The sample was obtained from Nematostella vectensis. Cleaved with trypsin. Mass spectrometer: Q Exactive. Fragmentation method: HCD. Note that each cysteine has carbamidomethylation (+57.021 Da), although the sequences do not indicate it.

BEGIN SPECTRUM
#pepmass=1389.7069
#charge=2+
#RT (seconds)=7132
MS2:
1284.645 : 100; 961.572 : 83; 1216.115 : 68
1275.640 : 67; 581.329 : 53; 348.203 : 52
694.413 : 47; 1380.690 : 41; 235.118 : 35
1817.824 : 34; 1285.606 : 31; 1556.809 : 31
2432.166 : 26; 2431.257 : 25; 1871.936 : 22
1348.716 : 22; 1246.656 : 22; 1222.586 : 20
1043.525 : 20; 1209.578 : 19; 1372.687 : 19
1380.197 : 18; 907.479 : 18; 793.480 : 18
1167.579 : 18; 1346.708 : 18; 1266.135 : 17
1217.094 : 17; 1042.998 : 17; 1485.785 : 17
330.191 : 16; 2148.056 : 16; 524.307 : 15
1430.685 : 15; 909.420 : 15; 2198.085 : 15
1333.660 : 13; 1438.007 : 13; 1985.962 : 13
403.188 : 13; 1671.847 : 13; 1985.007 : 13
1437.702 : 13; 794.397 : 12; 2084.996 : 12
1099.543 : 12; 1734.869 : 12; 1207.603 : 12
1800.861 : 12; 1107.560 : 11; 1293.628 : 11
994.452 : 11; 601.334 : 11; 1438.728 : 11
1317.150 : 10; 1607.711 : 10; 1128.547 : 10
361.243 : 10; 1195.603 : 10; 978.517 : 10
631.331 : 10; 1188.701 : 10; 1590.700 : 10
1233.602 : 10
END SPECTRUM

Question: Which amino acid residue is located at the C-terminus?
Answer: Lysine (K)

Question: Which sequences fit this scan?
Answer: {"LPHPWYIAEDAHCNLPAVLGYLTK": 0.99}

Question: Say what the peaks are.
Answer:
y3 +LTK	361.243
y4 +Y	524.307
y5 +G	581.329
y6 +L	694.413
y7 +V	793.480
y9 +PA	961.572
y11 +NL	1188.701
y12 +C	1348.716
y13 +H	1485.785
y14 +A	1556.809
y15 +D	1671.847
y17 +AE	1871.936
y18 +I	1985.007
y19 +Y	2148.056
y20^2 +W	1167.579
y21^2 +P	1216.115
y22^2 +H	1284.645
b3 +LPH	348.203
b5 +PW	631.331
b6 +Y	794.397
b7 +I	907.479
b8 +A	978.517
b9 +E	1107.560
b10 +D	1222.586
b11 +A	1293.628
b12 +H	1430.685
b13 +C	1590.700
b15 +NL	1817.824
b15^2	909.420
b18 +PAV	2084.996
b18^2	1042.998
b19 +L	2198.085
b19^2	1099.543
b21^2 +GY	1209.578
b22^2 +L	1266.135
y21-17^2	1207.603
b3-18	330.191
precursor-18^2	1380.690
internal PH	235.118
internal PAVLGY	601.334